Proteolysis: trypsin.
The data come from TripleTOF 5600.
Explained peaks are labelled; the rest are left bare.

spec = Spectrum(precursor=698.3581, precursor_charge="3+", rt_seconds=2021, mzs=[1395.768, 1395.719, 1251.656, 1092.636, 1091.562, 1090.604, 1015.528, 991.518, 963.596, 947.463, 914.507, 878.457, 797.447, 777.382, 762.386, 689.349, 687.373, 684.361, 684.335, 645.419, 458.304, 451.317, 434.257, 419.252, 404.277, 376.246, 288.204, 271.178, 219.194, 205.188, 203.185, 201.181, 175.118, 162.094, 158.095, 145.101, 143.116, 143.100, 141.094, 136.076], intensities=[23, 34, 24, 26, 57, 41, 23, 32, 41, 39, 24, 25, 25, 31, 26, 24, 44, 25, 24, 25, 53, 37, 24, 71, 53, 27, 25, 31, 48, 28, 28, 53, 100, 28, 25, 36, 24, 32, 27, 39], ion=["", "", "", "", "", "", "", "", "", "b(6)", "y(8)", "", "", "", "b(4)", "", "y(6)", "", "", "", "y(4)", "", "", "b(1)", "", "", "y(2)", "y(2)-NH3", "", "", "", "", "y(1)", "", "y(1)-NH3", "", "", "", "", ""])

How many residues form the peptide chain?
Number of residues: 16.

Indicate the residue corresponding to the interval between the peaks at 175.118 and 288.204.
With a residue mass of 113.084, leucine or isoleucine (L/I) matches the gap of 113.086.

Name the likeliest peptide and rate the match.
* (itraq8)-NIDDQGMTNINDGLLR, 90%

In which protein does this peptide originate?
Inter-alpha-trypsin inhibitor heavy chain H3 (ITIH3, A0ABI8ADJ3), residues 346 to 361.

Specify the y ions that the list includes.
y1, y2, y4, y6 and y8.

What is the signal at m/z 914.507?
The peak at m/z 914.507 comes from y(8), that is, the last 8 residues (NINDGLLR), charge 1+.